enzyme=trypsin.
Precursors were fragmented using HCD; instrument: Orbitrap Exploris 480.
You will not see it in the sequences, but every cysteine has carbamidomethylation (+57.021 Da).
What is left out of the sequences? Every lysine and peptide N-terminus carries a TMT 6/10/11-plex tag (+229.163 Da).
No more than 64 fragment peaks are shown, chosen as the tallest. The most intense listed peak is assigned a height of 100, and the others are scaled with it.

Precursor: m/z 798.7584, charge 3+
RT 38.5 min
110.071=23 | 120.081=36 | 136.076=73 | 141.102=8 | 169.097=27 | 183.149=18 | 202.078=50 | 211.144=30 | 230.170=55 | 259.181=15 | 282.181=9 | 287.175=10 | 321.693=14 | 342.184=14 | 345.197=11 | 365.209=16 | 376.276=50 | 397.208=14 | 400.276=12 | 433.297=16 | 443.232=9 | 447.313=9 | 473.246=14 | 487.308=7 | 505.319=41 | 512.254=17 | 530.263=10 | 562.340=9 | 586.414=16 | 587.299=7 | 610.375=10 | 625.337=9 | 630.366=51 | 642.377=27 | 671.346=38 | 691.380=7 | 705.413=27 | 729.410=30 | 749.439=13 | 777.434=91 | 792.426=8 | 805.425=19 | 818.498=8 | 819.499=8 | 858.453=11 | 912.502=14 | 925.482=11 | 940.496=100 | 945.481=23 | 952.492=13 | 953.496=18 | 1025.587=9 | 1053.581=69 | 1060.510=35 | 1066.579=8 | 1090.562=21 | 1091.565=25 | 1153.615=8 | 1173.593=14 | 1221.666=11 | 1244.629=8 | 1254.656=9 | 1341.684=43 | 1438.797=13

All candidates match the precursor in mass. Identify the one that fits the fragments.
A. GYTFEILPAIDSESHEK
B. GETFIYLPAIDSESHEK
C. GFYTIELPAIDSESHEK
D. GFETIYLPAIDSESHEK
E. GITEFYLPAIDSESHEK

E fits best.

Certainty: 0.99
What each peak is:
Imm-H 110.071
Imm-F 120.081
Imm-Y 136.076
int PA-CO 141.102
int PA 169.097
int LP-CO 183.149
int LP 211.144
intact tag 230.170
int LPA 282.181
y3++ 321.693
y4++ 365.209
y1 376.276
int PAID 397.208
b2 400.276
y6++ 473.246
y2-H2O 487.308
y2 505.319
y8++ 587.299
b4 630.366
y3 642.377
y10++ 671.346
y4 729.410
a5 749.439
b5 777.434
y5 858.453
a6 912.502
b6 940.496
y6 945.481
a7 1025.587
b7 1053.581
y7 1060.510
y8 1173.593
b9 1221.666
y9 1244.629
y10 1341.684